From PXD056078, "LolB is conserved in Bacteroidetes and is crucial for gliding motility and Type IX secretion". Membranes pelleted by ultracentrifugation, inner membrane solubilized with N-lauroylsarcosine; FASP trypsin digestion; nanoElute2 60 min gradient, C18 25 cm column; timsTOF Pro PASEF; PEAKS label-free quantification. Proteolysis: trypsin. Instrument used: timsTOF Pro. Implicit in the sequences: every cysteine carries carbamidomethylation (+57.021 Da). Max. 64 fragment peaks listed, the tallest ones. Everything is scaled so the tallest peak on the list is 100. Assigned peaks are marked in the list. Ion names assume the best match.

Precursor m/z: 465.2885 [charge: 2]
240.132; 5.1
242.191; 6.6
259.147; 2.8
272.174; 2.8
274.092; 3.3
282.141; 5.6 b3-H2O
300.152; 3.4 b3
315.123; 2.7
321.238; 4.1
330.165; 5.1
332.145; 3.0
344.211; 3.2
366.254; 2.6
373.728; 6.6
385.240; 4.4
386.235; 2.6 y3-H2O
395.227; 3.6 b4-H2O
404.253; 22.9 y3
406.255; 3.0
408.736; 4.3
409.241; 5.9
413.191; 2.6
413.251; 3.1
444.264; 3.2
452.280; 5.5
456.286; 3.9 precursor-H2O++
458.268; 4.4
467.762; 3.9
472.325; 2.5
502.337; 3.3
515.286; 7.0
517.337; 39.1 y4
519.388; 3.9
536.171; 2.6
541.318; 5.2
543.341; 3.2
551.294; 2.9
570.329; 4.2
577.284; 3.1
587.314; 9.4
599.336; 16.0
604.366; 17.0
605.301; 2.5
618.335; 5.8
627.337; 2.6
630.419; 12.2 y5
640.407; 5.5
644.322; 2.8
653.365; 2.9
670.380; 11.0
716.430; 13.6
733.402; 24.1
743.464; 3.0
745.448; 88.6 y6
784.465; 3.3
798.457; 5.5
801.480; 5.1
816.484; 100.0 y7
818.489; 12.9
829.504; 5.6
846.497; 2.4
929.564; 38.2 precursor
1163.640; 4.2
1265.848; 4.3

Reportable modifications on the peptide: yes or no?
No.

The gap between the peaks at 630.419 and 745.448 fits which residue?
A residue mass of 115.027, that of aspartate (D), matches the observed gap of 115.029.

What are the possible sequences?
IADIIKEK - 0.95

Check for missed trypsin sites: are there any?
No cut occurred after K6, so the count is 1.

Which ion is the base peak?
The peak at m/z 816.484 belongs to y7, i.e. the last 7 residues (ADIIKEK), charge 1+.

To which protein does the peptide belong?
Uncharacterized protein (BKM63_17995, A0A1J7BPX6), residues 501 to 508; it is shared, with other genes numbering 1.

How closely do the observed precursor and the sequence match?
The calculated m/z comes out at 465.2869, for an error of +3.3 ppm.